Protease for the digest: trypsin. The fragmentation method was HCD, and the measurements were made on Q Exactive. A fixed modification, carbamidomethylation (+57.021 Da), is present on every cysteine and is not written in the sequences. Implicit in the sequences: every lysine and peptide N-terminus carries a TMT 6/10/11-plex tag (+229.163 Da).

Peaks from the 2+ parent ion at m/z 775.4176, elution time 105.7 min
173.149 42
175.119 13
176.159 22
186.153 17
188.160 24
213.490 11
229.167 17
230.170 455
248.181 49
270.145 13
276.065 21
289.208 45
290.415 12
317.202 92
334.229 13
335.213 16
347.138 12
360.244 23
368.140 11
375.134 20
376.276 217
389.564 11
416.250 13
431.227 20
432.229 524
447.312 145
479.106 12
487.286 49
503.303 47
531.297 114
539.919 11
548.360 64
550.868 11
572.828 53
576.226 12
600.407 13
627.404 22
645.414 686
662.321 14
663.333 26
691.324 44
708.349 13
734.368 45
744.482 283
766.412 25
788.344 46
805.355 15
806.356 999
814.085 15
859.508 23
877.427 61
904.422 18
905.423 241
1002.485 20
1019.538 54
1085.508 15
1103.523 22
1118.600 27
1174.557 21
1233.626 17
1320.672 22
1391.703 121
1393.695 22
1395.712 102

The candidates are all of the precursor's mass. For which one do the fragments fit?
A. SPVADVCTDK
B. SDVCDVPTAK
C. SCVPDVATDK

Answer: B
Matched ions (b and y): 4 for A, 18 for B and 4 for C.

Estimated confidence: 99%
Annotation: y1 (376.276); y2 (447.312); y3 (548.360); y4 (645.414); y5 (744.482); y6 (859.508); y7 (1019.538); y8 (1118.600); y9 (1233.626); b1 (317.202); b2 (432.229); b3 (531.297); b4 (691.324); b5 (806.356); b6 (905.423); b7 (1002.485); b8 (1103.523); b9 (1174.557); y4-H2O (627.404); b5-H2O (788.344); b8-H2O (1085.508); a1 (289.208); a3 (503.303); a4 (663.333); a6 (877.427); precursor-H2O++ (766.412); int(PTA) (270.145); int(CD) (276.065); int(DVC) (375.134); whole tag (230.170)